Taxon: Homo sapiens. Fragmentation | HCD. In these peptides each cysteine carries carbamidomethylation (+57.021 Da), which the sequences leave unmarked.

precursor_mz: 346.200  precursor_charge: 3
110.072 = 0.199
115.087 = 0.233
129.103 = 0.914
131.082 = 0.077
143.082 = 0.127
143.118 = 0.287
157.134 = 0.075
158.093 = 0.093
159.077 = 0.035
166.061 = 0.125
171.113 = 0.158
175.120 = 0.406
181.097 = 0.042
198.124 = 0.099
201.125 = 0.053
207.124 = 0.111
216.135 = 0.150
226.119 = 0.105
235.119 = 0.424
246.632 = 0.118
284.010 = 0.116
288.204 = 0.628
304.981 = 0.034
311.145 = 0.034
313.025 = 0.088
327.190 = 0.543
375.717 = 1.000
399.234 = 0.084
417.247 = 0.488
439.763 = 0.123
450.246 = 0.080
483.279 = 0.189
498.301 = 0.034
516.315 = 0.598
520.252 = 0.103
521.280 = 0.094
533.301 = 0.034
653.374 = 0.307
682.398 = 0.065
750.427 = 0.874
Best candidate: ASKPHVEIR (prob. 0.90)
Modifications: none
Molecular formula: C45H77N15O13
Theoretical neutral mass: 1035.5825 Da
Share of listed intensity explained: 71%
Bond coverage: 8 of 8
Species: Homo sapiens
Observed mass: 1035.578 Da
Residues the ladder does not order: none
Annotated peaks: imm. H 110.07, a2 131.08, y1-NH3 158.09, b2 159.08, y1 175.12, internal SK-H2O 198.12, internal PH-CO 207.12, internal SK 216.14, internal PH 235.12, y2 288.20, y5^2 327.19, y6^2 375.72, y3-H2O 399.23, y3 417.25, y7^2 439.76, internal SKPH 450.25, y8^2 483.28, y4-H2O 498.30, y4 516.32, b5 521.28, y5 653.37, y6 750.43